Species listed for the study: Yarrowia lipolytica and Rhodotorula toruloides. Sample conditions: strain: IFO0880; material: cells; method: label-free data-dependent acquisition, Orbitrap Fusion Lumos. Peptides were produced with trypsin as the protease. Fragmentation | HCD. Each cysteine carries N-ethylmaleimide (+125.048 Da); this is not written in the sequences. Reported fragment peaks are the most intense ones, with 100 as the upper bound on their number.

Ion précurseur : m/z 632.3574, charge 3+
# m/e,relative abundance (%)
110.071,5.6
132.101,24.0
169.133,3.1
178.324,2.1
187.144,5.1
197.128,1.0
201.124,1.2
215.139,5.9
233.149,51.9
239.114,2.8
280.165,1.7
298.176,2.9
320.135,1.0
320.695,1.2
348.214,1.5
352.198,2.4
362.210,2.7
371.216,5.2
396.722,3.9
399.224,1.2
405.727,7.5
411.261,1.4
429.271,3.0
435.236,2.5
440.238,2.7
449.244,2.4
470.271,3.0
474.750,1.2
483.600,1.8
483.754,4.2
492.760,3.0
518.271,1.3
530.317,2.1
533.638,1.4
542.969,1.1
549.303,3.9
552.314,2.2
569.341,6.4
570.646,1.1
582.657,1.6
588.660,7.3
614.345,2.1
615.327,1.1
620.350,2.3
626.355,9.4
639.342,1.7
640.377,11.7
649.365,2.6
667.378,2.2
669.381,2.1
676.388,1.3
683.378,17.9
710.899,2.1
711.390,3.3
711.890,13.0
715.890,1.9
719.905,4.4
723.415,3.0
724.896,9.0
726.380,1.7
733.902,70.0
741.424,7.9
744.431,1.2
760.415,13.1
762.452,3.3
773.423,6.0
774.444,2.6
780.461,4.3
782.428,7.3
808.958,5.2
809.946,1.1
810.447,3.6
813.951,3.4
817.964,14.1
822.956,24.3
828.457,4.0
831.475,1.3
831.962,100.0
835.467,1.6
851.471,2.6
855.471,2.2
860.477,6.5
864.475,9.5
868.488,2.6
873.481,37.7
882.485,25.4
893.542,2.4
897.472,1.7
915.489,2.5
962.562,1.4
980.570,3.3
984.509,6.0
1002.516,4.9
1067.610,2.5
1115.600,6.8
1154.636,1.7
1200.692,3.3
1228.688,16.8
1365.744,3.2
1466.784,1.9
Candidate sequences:
1. DRVVVATSSSLLHTPVTL - 99%
Modified residues: none
Theoretical neutral mass: 1894.0524 Da
Precursor error: -1.1 ppm
Intensity explained: 80%
Bonds covered: 14 of 17
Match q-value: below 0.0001
Observed mass: 1894.050 Da
Specificity: one end was not made by the enzyme
Assignments: 831.962 is b(16)++ | 733.902 is b(14)++ | 233.149 is y(2)+ | 873.481 is b(17)-H2O++ | 882.485 is b(17)++ | 822.956 is b(16)-H2O++ | 132.101 is y(1)+ | 683.378 is b(13)++ | 1228.688 is b(12)+ | 640.377 is b(6)+ | 626.355 is precursor-H2O+++ | 724.896 is b(14)-H2O++ | 741.424 is b(7)+ | 405.727 is b(8)-H2O++ | 782.428 is b(15)++ | 1115.600 is b(11)+ | 569.341 is b(5)+ | 773.423 is b(15)-H2O++ | 984.509 is b(10)-H2O+ | 215.139 is y(2)-H2O+ | 110.071 is H immonium | 371.216 is b(7)++ | 1002.516 is b(10)+ | 780.461 is y(7)+ | 828.457 is b(8)+ | 549.303 is b(11)-H2O++ | 810.447 is b(8)-H2O+ | 762.452 is y(7)-H2O+ | 1200.692 is a(12)+ | 980.570 is y(9)+ | 1365.744 is b(13)+ | 169.133 is int(PV-CO) | 429.271 is y(4)+ | 723.415 is b(7)-H2O+ | 492.760 is b(10)-H2O++ | 470.271 is b(4)+ | 298.176 is int(TPV) | 239.114 is int(HT) | 362.210 is b(7)-H2O++ | 649.365 is y(6)-H2O+ | 435.236 is int(HTPV) | 915.489 is b(9)+ | 1067.610 is y(10)+ | 352.198 is int(LHT) | 893.542 is y(8)+ | 449.244 is b(9)-H2O++ | 667.378 is y(6)+ | 552.314 is b(5)-NH3+ | 530.317 is y(5)+ | 1466.784 is b(14)+ | 1154.636 is y(11)+ | 897.472 is b(9)-H2O+ | 280.165 is int(TPV-H2O) | 411.261 is y(4)-H2O+ | 962.562 is y(9)-H2O+ | 320.695 is b(6)++ | 399.224 is int(TPVT) | 201.124 is int(SL) | 197.128 is int(PV)